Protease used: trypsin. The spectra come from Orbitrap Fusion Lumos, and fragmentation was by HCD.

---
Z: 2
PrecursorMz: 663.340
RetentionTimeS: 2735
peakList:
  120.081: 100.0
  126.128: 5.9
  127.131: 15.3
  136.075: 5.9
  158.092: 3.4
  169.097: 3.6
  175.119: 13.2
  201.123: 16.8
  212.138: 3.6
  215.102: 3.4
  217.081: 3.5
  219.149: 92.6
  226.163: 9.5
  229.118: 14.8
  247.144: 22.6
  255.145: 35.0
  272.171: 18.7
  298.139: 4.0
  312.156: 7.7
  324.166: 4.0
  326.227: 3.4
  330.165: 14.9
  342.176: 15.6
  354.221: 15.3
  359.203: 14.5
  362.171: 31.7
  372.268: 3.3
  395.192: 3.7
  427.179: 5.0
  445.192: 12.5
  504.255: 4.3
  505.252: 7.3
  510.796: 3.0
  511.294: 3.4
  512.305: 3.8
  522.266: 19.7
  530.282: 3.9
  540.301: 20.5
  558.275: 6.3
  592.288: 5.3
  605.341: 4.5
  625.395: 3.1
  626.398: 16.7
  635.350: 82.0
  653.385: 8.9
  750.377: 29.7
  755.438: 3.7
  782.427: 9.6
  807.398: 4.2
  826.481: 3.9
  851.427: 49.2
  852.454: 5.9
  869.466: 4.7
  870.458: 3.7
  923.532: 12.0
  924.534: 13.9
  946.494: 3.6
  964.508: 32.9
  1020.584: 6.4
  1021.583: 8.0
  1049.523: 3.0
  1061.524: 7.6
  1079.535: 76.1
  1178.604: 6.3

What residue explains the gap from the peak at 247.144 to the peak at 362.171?
The gap equals 115.027 and corresponds to aspartate (D), which has a residue mass of 115.027.

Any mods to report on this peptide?
Negative.

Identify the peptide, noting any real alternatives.
FVDLTDLYSPR
Certainty: 0.99

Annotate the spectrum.
120.081 (immonium F), 219.149 (a(2)), 635.350 (y(5)), 1079.535 (y(9)), 851.427 (y(7)), 255.145 (y(2)-NH3), 964.508 (y(8)), 362.171 (b(3)), 750.377 (y(6)), 247.144 (b(2)), 522.266 (y(4)), 272.171 (y(2)), 201.123 (DL-CO internal), 342.176 (y(3)-NH3), 330.165 (DLT internal), 229.118 (DL internal), 359.203 (y(3)), 175.119 (y(1)), 445.192 (DLTD internal), 312.156 (DLT-H2O internal), 1061.524 (y(9)-H2O), 1178.604 (y(10)), 136.075 (immonium Y), 504.255 (y(4)-H2O), 946.494 (y(8)-H2O), 217.081 (TD internal), 215.102 (VD internal), 158.092 (y(1)-NH3)

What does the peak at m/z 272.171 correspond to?
At m/z 272.171 the ion is y(2), which denotes the last 2 residues (PR), charge 1+.

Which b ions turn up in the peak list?
b2 and b3.

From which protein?
Purine nucleoside phosphorylase (KCV87_23865, A0AA45R2E1), residues 155 to 165.

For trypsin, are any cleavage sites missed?
Missed sites: 0.